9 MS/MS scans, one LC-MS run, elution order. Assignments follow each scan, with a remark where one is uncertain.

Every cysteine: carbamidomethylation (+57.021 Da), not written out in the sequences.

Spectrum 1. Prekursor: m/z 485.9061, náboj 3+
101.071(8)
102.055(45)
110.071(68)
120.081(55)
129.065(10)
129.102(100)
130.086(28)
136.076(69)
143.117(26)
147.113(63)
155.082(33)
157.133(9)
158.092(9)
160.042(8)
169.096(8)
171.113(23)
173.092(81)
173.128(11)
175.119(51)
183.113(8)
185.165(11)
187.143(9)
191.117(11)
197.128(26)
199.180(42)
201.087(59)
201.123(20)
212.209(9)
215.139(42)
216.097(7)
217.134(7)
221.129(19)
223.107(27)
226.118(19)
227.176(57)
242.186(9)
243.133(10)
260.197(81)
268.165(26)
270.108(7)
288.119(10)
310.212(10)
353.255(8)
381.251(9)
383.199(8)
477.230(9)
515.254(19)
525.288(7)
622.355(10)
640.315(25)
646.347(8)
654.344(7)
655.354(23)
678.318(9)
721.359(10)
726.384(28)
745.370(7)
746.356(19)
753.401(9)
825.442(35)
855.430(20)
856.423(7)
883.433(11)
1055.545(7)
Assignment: AEAESLEASGHNLK (95%)
Peaks accounted for: 102.055 -> immonium E, 110.071 -> immonium H, 129.102 -> y1-H2O, 130.086 -> y1-NH3, 147.113 -> y1, 173.092 -> a2, 201.087 -> b2, 216.097 -> internal ASG, 242.186 -> y2-H2O, 260.197 -> y2, 270.108 -> internal AES-H2O, 288.119 -> internal AES, 655.354 -> y6, 726.384 -> y7, 855.430 -> y8, 1055.545 -> y10

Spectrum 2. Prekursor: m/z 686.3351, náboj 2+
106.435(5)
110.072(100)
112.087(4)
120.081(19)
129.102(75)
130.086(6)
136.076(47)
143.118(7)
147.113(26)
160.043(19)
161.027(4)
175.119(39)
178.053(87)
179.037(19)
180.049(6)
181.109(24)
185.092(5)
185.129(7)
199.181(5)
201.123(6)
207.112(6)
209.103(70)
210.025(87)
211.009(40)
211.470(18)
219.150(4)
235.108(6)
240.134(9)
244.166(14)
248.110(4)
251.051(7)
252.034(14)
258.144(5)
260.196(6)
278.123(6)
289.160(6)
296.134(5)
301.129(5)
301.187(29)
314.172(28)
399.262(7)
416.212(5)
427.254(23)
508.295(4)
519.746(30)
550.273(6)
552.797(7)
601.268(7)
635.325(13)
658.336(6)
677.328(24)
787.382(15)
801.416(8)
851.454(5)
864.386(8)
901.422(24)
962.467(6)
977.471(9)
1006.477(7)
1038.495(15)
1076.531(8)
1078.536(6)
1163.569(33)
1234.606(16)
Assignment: GLYHNELEDGPK (90%)
Peaks accounted for: 110.072 -> immonium H, 129.102 -> y1-H2O, 130.086 -> y1-NH3, 136.076 -> immonium Y, 143.118 -> a2, 147.113 -> y1, 244.166 -> y2, 301.187 -> y3, 416.212 -> y4, 519.746 -> y9 2+, 601.268 -> y10 2+, 658.336 -> y6, 677.328 -> prec-H2O 2+, 787.382 -> y7, 901.422 -> y8, 1038.495 -> y9

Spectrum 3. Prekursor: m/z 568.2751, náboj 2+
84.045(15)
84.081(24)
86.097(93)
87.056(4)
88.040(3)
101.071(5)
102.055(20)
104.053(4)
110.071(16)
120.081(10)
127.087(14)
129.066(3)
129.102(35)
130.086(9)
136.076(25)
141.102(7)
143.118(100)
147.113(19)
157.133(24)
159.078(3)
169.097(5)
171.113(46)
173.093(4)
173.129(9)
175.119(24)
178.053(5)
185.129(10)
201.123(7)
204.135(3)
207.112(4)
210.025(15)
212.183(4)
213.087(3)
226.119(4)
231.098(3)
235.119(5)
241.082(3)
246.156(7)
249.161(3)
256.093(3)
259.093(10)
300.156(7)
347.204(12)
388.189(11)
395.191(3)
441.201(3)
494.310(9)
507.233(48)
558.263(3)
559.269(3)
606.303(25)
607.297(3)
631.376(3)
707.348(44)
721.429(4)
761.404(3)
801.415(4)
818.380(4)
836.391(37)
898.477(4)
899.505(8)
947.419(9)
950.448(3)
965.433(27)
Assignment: not identified

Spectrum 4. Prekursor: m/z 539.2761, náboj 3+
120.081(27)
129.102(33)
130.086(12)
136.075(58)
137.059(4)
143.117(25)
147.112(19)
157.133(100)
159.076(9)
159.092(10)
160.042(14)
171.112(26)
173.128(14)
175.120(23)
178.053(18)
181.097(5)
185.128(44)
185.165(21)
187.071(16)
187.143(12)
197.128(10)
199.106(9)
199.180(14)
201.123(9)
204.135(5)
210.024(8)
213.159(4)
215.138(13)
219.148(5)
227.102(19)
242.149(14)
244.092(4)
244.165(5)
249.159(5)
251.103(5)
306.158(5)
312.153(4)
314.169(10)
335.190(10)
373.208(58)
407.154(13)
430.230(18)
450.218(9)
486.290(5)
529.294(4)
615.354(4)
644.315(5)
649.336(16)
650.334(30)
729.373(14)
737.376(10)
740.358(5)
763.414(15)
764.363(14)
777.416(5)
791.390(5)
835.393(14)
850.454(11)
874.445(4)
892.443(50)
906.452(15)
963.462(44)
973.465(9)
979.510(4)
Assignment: no reliable match

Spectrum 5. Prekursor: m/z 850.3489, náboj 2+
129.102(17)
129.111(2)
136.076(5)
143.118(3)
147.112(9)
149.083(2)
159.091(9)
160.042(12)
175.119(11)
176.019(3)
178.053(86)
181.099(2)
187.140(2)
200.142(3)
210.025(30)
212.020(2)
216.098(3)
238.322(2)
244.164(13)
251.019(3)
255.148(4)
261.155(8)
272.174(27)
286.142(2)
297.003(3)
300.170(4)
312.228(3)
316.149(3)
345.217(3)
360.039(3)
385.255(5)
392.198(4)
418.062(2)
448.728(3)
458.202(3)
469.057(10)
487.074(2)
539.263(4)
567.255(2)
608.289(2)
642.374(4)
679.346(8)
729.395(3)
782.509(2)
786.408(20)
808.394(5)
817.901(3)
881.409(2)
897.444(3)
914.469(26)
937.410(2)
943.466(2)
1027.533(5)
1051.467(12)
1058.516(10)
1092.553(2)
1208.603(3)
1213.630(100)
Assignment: no peptide assigned

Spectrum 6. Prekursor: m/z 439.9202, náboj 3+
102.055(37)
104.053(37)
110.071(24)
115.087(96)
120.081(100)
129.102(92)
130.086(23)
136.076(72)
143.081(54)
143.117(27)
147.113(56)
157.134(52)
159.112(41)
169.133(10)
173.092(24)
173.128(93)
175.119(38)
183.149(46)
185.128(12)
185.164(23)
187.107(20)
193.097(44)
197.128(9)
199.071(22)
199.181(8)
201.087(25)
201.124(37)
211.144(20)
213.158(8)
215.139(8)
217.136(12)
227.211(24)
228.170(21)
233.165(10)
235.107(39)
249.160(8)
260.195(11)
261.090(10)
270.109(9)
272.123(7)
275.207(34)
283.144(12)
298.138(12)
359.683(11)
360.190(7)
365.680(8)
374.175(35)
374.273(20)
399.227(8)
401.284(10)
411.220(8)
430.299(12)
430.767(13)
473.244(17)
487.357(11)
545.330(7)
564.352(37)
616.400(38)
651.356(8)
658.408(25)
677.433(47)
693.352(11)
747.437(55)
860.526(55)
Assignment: KVDDMKDLILK (70%)
Peaks accounted for: 104.053 -> immonium M, 129.102 -> y1-H2O, 130.086 -> y1-NH3, 147.113 -> y1, 211.144 -> b2-NH3, 228.170 -> b2, 260.195 -> y2, 430.767 -> y7 2+, 473.244 -> b8 2+, 860.526 -> y7

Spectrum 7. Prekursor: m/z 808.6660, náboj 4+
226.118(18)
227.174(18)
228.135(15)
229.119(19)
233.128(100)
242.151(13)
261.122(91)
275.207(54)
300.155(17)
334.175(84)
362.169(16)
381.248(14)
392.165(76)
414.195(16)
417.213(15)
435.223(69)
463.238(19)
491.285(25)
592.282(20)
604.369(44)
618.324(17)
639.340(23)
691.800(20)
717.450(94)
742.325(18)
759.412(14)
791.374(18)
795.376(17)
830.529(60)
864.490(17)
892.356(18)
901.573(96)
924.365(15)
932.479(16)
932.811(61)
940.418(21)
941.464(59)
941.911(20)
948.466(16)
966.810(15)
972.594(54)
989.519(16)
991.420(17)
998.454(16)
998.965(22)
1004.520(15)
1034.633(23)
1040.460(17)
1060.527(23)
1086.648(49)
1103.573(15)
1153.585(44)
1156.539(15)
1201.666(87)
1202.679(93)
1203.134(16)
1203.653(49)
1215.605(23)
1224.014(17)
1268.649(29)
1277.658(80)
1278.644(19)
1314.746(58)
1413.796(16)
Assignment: GYLTPYMVTDTDKM(+15.99)VADLDNAAILITDKK (65%); or GYLTPYM(+15.99)VTDTDKMVADLDNAAILITDKK (20%)
Peaks accounted for under the best match: 275.207 -> y2, 300.155 -> internal ADL, 334.175 -> b3, 362.169 -> internal TPY, 392.165 -> internal PYM, 414.195 -> internal LDNA, 417.213 -> b4-H2O, 435.223 -> b4, 491.285 -> y4, 592.282 -> internal PYMVT, 604.369 -> y5, 717.450 -> y6, 830.529 -> y7, 901.573 -> y8, 966.810 -> y26 3+, 972.594 -> y9, 1004.520 -> y27 3+, 1086.648 -> y10, 1103.573 -> y20 2+, 1201.666 -> y11, 1202.679 -> y11 M+1, 1314.746 -> y12

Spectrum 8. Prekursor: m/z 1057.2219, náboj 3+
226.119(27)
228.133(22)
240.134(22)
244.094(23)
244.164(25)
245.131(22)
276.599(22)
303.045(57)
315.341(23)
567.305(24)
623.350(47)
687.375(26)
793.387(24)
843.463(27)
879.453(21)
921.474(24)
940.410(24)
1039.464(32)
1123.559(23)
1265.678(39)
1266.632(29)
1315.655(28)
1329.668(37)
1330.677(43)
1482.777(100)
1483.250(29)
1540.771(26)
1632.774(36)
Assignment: unassigned

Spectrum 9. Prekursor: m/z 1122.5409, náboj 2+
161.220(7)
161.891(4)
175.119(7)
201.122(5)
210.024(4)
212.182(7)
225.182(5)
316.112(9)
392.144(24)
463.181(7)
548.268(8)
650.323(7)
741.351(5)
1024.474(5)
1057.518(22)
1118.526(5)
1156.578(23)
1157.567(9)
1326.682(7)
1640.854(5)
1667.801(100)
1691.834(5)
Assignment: no confident match

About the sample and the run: Sample details: organism: human gut metagenome; material: feces; clinical group: healthy; extract: protein fraction from sequential DNA/RNA/protein extraction, in-gel tryptic digest. The proteins had been digested by trypsin. Run on Q Exactive HF.